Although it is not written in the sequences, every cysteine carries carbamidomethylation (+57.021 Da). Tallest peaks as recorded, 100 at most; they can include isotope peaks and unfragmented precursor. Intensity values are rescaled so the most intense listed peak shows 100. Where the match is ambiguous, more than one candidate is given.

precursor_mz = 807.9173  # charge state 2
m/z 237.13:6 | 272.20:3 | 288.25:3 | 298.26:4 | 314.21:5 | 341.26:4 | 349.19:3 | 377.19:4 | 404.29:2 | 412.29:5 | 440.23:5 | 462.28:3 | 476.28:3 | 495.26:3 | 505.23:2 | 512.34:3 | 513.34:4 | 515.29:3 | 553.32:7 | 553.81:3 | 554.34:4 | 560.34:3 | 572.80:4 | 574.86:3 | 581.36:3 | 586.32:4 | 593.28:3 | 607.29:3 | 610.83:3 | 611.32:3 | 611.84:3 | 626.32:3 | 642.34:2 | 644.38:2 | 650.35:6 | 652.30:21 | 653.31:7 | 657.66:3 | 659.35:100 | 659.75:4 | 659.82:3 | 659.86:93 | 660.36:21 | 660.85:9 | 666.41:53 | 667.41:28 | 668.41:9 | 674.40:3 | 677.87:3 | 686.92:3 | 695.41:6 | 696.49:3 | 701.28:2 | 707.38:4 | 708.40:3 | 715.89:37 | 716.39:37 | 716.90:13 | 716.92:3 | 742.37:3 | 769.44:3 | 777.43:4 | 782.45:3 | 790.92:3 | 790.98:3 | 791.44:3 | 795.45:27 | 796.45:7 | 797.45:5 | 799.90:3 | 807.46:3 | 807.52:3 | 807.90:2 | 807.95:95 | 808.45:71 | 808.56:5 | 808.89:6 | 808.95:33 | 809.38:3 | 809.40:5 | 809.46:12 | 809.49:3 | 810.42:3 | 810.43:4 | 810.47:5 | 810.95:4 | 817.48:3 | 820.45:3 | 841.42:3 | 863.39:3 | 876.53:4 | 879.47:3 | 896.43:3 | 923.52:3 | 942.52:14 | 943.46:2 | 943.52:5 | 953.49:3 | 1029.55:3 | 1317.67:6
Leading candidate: AILPDYFEPGSHIR
Conf.: confident
Molecular formula: C75H111N19O21
Monoisotopic mass: 1613.8202 Da
Precursor error: -0.1 ppm
Matched intensity: 31%
Protein: Probable metalloreductase AIM14 (AIM14, P53109)
Observed mass: 1613.820 Da
Order not fixed by the main ion series: A1-I2, P4-Y6, P9-G10, S11-H12, I13-R14
Fragment ions:
659.35,y11++
666.41,y6
715.89,y12++
667.41,y6 iso1
795.45,y7
942.52,y8
796.45,y7 iso1
1317.67,y11
298.26,b3
777.43,y7-H2O
377.19,b4-H2O
512.34,y4
288.25,y2
495.26,y4-NH3
820.45,b7
943.46,y8 iso1

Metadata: This one is from Saccharomyces cerevisiae. Recorded for this sample: strain: BY4741; material: isolated vacuoles; genotype: vps35 deletion; time: stationary phase. Proteins were subjected to digestion with trypsin. Fragment tolerance: 0.5 m/z.